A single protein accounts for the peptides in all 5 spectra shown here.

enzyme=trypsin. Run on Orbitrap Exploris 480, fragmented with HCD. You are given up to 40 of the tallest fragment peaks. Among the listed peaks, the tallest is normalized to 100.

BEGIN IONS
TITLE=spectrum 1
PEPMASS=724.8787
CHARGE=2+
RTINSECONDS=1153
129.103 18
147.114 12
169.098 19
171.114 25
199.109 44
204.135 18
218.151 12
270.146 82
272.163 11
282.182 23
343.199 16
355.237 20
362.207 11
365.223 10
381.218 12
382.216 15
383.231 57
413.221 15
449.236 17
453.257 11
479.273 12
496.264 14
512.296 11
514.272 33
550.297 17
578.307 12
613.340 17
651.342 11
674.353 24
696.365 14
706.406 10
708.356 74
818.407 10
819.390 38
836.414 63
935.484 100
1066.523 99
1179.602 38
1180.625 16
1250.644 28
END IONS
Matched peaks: {"y1": 147.114, "y2": 204.135, "y4": 362.207, "y5": 449.236, "y8": 708.356, "y9": 836.414, "y10": 935.484, "y11": 1066.523, "y12": 1179.602, "y13": 1250.644, "y14 2+": 674.353, "b2": 199.109, "b3": 270.146, "b4": 383.231, "b5": 514.272, "b6": 613.340, "y1-H2O": 129.103, "y9-H2O": 818.407, "y9-NH3": 819.390, "b4-H2O": 365.223, "b5-H2O": 496.264, "a2": 171.114, "a4": 355.237, "internal PA": 169.098, "internal PAL": 282.182, "internal PALM": 413.221, "internal PALMV": 512.296}
Top candidate: TPALMVQGTTSSAGK
Assignment confidence: secure
Runners-up: none

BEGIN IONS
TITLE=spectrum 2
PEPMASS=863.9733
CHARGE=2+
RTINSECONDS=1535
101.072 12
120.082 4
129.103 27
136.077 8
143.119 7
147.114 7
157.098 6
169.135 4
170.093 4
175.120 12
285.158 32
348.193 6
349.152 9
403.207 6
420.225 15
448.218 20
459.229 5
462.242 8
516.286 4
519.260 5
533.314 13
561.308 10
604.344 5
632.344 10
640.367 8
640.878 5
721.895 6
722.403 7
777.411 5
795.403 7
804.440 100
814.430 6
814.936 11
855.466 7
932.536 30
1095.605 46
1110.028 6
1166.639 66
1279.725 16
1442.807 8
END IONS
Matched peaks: {"y1": 175.120, "y8": 804.440, "y9": 932.536, "y10": 1095.605, "y11": 1166.639, "y12": 1279.725, "y12 2+": 640.367, "y13 2+": 721.895, "y15 2+": 814.430, "b2": 157.098, "b3": 285.158, "b4": 448.218, "b5": 561.308, "b6": 632.344, "b7": 795.403, "y14-NH3 2+": 777.411, "a2": 129.103, "a4": 420.225, "a5": 533.314, "precursor-NH3 2+": 855.466, "internal YIA": 348.193, "internal GQY": 349.152, "Imm-Q": 101.072, "Imm-F": 120.082, "Imm-Y": 136.077, "y15 2+ iso1": 814.936}
Top candidate: VGQYIAYKPTAFAAAR
Assignment confidence: secure
Runners-up: none

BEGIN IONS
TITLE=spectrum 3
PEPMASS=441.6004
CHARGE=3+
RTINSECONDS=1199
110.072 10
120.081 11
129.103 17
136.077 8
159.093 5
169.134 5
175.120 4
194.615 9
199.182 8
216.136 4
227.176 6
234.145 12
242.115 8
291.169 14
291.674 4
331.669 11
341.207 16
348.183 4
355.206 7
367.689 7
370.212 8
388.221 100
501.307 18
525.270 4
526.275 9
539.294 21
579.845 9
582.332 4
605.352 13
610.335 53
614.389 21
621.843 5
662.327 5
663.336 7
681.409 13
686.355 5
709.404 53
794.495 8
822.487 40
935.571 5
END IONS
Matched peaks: {"y2": 234.145, "y3": 291.169, "y4": 388.221, "y4 2+": 194.615, "y5": 501.307, "y6": 614.389, "y12 2+": 605.352, "b5": 539.294, "b6": 610.335, "b7": 709.404, "b7 2+": 355.206, "b8": 822.487, "b9": 935.571, "y1-H2O": 129.103, "y2-H2O": 216.136, "y4-H2O": 370.212, "b12-H2O 2+": 579.845, "a7": 681.409, "a8": 794.495, "internal LL-CO": 199.182, "internal LL": 227.176, "internal PGS": 242.115}
Top candidate: LGRPDAVLLPGSK
Assignment confidence: secure
Runners-up: none

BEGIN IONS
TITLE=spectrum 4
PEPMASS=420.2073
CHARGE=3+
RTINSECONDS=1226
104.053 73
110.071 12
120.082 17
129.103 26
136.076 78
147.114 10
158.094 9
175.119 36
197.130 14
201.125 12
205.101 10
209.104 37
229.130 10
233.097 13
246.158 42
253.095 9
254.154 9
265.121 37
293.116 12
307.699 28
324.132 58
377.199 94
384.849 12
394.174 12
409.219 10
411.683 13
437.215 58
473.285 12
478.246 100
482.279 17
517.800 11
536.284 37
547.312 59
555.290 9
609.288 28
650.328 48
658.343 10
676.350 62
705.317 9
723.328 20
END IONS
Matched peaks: {"y1": 175.119, "y2": 246.158, "y3": 377.199, "y4": 478.246, "y5": 609.288, "y6": 723.328, "b2": 209.104, "b3": 324.132, "b4": 437.215, "b5": 536.284, "b6": 650.328, "y1-NH3": 158.094, "y2-NH3": 229.130, "y6-H2O": 705.317, "a4": 409.219, "internal MT-CO": 205.101, "internal MT": 233.097, "internal HD": 253.095, "Imm-M": 104.053, "Imm-H": 110.071}
Top candidate: AHDIVNMTMAR
Assignment confidence: secure
Runners-up: none

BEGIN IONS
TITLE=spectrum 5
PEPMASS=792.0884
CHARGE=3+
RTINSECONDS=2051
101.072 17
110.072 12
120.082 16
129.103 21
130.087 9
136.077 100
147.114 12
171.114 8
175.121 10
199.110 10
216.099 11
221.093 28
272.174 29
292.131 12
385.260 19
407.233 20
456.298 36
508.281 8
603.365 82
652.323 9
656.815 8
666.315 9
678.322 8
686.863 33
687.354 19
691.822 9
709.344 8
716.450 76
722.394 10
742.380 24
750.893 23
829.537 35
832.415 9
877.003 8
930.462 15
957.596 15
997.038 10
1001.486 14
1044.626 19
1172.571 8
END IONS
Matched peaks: {"y1": 175.121, "y2": 272.174, "y3": 385.260, "y4": 456.298, "y5": 603.365, "y6": 716.450, "y7": 829.537, "y8": 957.596, "y9": 1044.626, "b2": 221.093, "b3": 292.131, "b9": 930.462, "b10": 1001.486, "b12": 1172.571, "b15 2+": 709.344, "b7-H2O": 666.315, "b14-H2O 2+": 656.815, "internal VA": 171.114, "internal SQ": 216.099, "Imm-Q": 101.072, "Imm-H": 110.072, "Imm-F": 120.082, "Imm-Y": 136.077}
Top candidate: YGAPASHFVAGNGTSQLLFALPR
Assignment confidence: secure
Runners-up: none

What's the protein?
Cobyric acid synthase (cobQ, A0A4P6HPK2, Solidesulfovibrio carbinolicus).

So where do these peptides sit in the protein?
YGAPASHFVAGNGTSQLLFALPR (72-94), TPALMVQGTTSSAGK (370-384), VGQYIAYKPTAFAAAR (469-484), AHDIVNMTMAR (512-522), LGRPDAVLLPGSK (661-673).

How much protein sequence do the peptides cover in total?
Covered residues: 78/866 (9%).